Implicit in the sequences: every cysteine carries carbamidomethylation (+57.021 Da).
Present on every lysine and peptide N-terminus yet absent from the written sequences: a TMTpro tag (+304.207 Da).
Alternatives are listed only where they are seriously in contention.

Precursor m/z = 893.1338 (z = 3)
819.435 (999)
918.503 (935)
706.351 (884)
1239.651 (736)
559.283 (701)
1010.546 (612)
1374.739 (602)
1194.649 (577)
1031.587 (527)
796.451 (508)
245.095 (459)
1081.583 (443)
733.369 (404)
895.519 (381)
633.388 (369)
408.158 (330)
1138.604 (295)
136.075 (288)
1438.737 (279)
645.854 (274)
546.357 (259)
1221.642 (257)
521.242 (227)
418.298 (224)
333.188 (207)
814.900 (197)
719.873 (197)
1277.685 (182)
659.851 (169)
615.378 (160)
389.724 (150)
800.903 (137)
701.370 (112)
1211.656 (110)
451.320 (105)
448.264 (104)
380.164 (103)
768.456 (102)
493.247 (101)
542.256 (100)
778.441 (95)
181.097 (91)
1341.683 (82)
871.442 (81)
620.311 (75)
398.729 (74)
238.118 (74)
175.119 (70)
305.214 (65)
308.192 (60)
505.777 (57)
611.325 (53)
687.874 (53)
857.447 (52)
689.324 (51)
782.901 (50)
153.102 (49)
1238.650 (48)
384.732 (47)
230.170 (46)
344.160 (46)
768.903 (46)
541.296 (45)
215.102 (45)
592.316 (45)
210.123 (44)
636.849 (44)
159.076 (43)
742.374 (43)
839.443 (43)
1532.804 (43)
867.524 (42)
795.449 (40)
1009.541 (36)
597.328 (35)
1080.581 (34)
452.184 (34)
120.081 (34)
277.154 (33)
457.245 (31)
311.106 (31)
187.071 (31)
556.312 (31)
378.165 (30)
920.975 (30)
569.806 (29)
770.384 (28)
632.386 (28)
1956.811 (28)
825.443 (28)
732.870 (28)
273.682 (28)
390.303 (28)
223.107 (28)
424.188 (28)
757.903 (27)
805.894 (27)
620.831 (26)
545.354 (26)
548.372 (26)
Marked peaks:
175.119	y1
333.188	y3
559.283	y5
706.351	y6
819.435	y7
918.503	y8
1031.587	y9
1194.649	y10
1341.683	y11
1438.737	y12
719.873	y12++
418.298	b1
546.357	b2
633.388	b3
796.451	b4
895.519	b5
1010.546	b6
1081.583	b7
1138.604	b8
1239.651	b9
223.107	y4-NH3++
542.256	y5-NH3
689.324	y6-NH3
1277.685	y11-CH4SO
1374.739	y12-CH4SO
687.874	y12-CH4SO++
1532.804	y14-CH4SO
615.378	b3-H2O
778.441	b4-H2O
1221.642	b9-H2O
390.303	a1
768.456	a4
867.524	a5
1211.656	a9
159.076	internal-GT
187.071	internal-DA
215.102	internal-VD
245.095	internal-PM[Oxidation]
277.154	internal-YL
311.106	internal-M[Oxidation]Y
378.165	internal-YVD
408.158	internal-PM[Oxidation]Y
424.188	internal-M[Oxidation]YL
521.242	internal-PM[Oxidation]YL
620.311	internal-PM[Oxidation]YLV
120.081	Imm-F
136.075	Imm-Y
305.214	cleaved tag
Suggested sequence: LQSYVDAGTPM[Oxidation]YLVIFPEGTR
Certainty: 99%
Mods: oxidation on M11
Calculated mass: 2676.3794 Da
Backbone bonds with an ion: 18 of 20
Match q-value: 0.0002
Protein: 1-acyl-sn-glycerol-3-phosphate acyltransferase epsilon (AGPAT5, Q9NUQ2)
Residues: 156-176
Species: Homo sapiens
Precursor neutral mass: 2676.380 Da

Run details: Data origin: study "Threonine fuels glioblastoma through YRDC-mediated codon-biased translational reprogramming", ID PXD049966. Sampled organism(s): Homo sapiens. Experimental condition: strain: GSC456; material: glioblastoma stem cells; health: glioblastoma; fraction: 04. Proteins were digested with trypsin. MS/MS on Orbitrap Fusion Lumos, fragmentation by HCD.